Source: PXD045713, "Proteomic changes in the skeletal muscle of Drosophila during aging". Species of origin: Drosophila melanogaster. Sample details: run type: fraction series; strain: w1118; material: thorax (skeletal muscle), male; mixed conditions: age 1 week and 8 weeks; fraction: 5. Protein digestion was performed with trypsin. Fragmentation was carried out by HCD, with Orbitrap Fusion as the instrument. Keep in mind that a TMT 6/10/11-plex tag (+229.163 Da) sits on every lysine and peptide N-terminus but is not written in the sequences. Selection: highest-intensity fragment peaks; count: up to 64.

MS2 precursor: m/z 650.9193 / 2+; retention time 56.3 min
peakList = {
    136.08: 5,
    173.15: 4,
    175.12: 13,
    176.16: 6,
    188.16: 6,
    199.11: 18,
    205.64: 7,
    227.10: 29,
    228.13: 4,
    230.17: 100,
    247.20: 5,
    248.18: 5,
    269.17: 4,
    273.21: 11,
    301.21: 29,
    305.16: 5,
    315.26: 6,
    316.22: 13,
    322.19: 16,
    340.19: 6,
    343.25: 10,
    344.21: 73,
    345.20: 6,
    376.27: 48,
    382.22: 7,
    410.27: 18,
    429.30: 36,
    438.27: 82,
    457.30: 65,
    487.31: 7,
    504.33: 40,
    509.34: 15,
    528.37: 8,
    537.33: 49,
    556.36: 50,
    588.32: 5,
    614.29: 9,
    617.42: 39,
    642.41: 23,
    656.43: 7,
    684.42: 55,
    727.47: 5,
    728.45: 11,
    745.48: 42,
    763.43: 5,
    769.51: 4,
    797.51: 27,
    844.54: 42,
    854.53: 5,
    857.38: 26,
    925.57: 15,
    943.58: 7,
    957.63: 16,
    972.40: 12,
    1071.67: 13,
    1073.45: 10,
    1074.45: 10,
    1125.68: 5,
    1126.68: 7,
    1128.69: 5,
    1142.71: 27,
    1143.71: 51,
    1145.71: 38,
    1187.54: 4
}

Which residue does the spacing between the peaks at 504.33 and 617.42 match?
Measured gap 113.09 versus residue mass 113.08: a match to leucine or isoleucine (L/I).

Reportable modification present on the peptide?
Negative.

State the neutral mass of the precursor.
1299.824 Da [(m/z − 1.00728) × 2].

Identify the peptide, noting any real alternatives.
  NIVQLQK (99%)

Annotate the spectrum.
  228.13 internal-VQ
  230.17 intact tag
  316.22 a1
  344.21 b1
  376.27 y1
  429.30 a2
  457.30 b2
  487.31 y2-NH3
  504.33 y2
  528.37 a3
  556.36 b3
  617.42 y3
  642.41 prec-NH3++
  656.43 a4
  684.42 b4
  727.47 y4-H2O
  728.45 y4-NH3
  745.48 y4
  769.51 a5
  797.51 b5
  844.54 y5
  925.57 b6
  957.63 y6

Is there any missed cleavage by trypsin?
Zero missed sites.